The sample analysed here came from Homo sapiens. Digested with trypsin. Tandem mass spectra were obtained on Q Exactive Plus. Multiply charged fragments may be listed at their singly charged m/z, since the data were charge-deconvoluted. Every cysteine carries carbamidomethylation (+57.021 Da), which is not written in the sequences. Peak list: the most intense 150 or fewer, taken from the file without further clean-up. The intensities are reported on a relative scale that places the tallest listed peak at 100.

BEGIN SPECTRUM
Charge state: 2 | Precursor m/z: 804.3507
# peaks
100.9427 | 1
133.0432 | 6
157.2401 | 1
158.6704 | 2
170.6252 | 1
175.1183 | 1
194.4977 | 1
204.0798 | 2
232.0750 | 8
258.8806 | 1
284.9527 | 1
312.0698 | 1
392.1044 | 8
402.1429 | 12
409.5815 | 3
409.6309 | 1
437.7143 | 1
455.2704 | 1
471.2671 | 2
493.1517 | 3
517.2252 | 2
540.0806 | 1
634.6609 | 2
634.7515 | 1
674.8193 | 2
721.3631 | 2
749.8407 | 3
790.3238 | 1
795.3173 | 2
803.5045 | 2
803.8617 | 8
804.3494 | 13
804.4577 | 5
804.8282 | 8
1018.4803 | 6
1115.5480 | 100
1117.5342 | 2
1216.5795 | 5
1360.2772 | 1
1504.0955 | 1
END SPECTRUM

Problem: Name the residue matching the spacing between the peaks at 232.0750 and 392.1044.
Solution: The interval measures 160.0294 and matches cysteine (C) with carbamidomethylation, residue mass 160.0306.

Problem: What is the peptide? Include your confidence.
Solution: {"CACTPPAEYSPAQR": "secure"}

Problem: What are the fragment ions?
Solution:
m/z 133.0432: a1
m/z 175.1183: y1
m/z 204.0798: a2
m/z 232.0750: b2
m/z 392.1044: b3
m/z 471.2671: y4
m/z 493.1517: b4
m/z 721.3631: y6
m/z 804.3494: parent++
m/z 1018.4803: y9
m/z 1115.5480: y10
m/z 1216.5795: y11